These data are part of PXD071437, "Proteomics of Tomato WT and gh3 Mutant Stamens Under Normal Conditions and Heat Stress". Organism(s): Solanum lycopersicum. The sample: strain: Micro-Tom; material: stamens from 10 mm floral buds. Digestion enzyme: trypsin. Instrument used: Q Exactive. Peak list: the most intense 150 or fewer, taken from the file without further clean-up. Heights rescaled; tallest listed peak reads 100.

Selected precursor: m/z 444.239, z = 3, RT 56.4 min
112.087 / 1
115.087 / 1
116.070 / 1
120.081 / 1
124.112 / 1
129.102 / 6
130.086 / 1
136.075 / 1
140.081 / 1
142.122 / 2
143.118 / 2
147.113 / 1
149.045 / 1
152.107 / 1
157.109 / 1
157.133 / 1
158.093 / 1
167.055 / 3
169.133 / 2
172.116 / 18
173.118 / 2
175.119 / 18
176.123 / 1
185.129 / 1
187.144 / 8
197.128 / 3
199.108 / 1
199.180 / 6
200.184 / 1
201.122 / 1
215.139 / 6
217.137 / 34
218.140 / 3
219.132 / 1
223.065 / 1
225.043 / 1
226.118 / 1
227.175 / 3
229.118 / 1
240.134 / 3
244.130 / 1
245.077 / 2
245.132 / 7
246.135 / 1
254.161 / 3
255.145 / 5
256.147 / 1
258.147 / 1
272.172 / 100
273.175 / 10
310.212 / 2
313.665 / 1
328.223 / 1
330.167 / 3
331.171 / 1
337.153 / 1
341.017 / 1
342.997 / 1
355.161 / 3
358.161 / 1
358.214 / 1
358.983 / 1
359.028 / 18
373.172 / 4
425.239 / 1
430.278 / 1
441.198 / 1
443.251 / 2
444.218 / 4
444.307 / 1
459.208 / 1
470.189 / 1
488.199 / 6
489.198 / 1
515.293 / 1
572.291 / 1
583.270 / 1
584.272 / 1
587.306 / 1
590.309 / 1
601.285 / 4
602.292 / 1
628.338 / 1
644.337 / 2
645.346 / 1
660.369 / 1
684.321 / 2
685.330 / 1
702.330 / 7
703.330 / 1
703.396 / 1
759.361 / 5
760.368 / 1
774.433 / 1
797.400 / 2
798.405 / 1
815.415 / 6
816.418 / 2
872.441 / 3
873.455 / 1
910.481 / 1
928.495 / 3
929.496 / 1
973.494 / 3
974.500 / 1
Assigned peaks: 175.12 y1 +R, 272.17 y2 +P, 515.29 y4 +KD, 644.34 y5 +E, 759.36 y6 +D, 872.44 y7 +L, 973.49 y8 +T, 245.13 b2 +ML, 358.21 b3 +L, 157.11 y1-18, 158.09 y1-17, 254.16 y2-18, 255.15 y2-17, 313.67 y5-18(2+), 217.14 a2, 187.14 internal LT-28, 197.13 internal LT-18, 199.18 internal LL-28, 201.12 internal LD-28, 215.14 internal LT, 227.18 internal LL, 229.12 internal LD, 240.13 internal EK-18, 244.13 internal KD, 245.08 internal DE, 258.15 internal EK, 310.21 internal LLT-18, 328.22 internal LLT, 330.17 internal TLD, 355.16 internal DEK-18, 358.16 internal LDE, 373.17 internal DEK, 443.25 internal LTLD, 459.21 internal TLDE, 488.20 internal DEKD, 112.09 R-17 immonium, 176.12 y1 13C, 200.18 internal LL-28 13C, 218.14 a2 13C, 246.14 b2 13C, 256.15 y2-17 13C, 273.18 y2 13C, 331.17 internal TLD 13C, 489.20 internal DEKD 13C, 645.35 y5 13C, 760.37 y6 13C, 974.50 y8 13C
Candidates:
  MLLTLDEKDPR: 99%
PTMs: none | Chemical formula: C57H99N15O19S | Calculated monoisotopic mass: 1329.6962 Da | Backbone bonds with an ion: 8 of 10 | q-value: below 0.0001 | Protein: Uncharacterized protein (LOC101257063, K4ATQ2) | Measured neutral mass: 1329.695 Da